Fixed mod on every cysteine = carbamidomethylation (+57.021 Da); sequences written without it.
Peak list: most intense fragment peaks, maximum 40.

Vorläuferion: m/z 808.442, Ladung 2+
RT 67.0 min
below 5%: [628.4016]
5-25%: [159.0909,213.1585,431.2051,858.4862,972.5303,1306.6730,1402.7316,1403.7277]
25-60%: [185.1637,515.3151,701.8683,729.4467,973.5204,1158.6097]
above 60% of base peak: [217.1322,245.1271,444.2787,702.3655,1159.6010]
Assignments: int(PF-CO) at 217.1322 | int(PF) at 245.1271 | y12^2 at 702.3655 | y10 at 1159.6010 | y9 at 973.5204 | a2 at 185.1637 | y7 at 729.4467 | y8 at 858.4862 | y12 at 1403.7277 | int(PFW) at 431.2051 | b2 at 213.1585 | W immonium at 159.0909 | y11 at 1306.6730
Matches:
- VLPFWN[+0.9840]ESIAPTIK 90%
Mods: deamidation on N6
Calculated mass: 1614.8657 Da
Bond coverage: 6 of 13
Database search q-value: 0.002
Measured neutral mass: 1614.869 Da

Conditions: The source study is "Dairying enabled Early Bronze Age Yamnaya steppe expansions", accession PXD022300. Ancient dental calculus from individuals of the western Eurasian steppe, from the Eneolithic to the Late Bronze Age, was analysed by shotgun palaeoproteomics. The aim was to detect dietary milk proteins and their animal source, and to test whether dairying began at the start of the Early Bronze Age. Each run is one individual's calculus extract. Sample conditions: organism: Homo sapiens; material: dental calculus (ancient). Protein digestion was performed with trypsin. The mass spectrometer used for acquisition was Q Exactive HF.